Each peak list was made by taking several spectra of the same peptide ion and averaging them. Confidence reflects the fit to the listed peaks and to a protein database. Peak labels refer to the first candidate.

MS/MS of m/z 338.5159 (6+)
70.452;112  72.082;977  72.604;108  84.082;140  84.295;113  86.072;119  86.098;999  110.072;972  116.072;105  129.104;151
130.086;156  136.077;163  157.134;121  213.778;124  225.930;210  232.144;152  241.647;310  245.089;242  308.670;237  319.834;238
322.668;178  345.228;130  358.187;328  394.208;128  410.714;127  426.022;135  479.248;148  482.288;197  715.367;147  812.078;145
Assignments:
immonium L/I: 86.098
immonium V: 72.082
immonium H: 110.072
b7++: 358.187
y4++: 241.647
y8+++: 319.834
y4: 482.288
b6++: 322.668
y2: 232.144
y8++: 479.248
b7: 715.367
y3: 345.228
y7++: 410.714
Putative peptide: AHQHGIAAVALHNSHHIGR [90%]
Molecular formula: C87H136N34O23; Calculated monoisotopic mass: 2025.0518 Da; Explained intensity: 66%; Bonds covered: 7 of 18; Protein: Hydroxycarboxylate dehydrogenase B (hcxB, P30178); Position in protein: 105-123; Protein's organism: Escherichia coli; Order taken from the database: A1-I6, A8-L11, N13-H15, G18-R19

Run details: The biological source of the sample is Escherichia coli. For these spectra the fragmentation method was HCD.